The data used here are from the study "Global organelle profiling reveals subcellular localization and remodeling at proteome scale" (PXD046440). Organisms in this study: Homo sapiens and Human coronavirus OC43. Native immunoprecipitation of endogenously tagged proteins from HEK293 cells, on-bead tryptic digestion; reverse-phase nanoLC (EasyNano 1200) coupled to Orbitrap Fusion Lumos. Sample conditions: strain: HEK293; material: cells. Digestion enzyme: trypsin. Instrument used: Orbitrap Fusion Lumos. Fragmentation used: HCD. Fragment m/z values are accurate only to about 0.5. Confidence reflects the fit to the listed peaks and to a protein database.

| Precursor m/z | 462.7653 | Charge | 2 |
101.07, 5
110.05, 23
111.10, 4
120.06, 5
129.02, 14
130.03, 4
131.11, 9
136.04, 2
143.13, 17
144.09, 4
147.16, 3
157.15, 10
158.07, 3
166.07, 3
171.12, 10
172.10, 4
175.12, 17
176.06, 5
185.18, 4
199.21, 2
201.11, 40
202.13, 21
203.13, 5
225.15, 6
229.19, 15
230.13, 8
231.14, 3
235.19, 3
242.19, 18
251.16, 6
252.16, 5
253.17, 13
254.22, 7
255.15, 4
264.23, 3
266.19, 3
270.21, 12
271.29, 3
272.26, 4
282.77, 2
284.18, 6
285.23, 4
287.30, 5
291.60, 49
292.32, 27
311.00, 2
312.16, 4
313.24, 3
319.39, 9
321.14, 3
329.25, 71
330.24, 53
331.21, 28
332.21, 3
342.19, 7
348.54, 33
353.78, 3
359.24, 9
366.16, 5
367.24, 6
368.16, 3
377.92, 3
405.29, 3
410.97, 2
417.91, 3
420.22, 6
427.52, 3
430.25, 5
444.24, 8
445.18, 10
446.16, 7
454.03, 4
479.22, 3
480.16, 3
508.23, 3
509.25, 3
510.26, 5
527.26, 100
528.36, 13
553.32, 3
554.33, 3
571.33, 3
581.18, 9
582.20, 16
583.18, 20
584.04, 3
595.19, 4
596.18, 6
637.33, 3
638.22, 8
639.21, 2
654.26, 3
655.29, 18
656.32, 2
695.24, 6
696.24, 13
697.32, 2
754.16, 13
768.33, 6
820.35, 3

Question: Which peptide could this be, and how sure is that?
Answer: GVLQPAPSR
Certainty: secure

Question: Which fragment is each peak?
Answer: {"175.12": "y1+", "359.24": "y3+", "430.25": "y4+", "527.26": "y5+", "655.29": "y6+", "768.33": "y7+", "157.15": "b2+", "270.21": "b3+", "637.33": "y6-H2O+", "129.02": "a2+", "242.19": "a3+", "528.36": "y5+ 13C", "656.32": "y6+ 13C"}

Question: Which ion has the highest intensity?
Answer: The peak at m/z 527.26 is y5+: the last 5 residues (PAPSR), charge 1+.

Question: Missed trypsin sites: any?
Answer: The peptide contains none.

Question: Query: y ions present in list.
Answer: y1, y3, y4, y5, y6 and y7.

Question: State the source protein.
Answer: Microtubule-associated serine/threonine-protein kinase 2 (MAST2, Q6P0Q8, Homo sapiens), residues 1468 to 1476.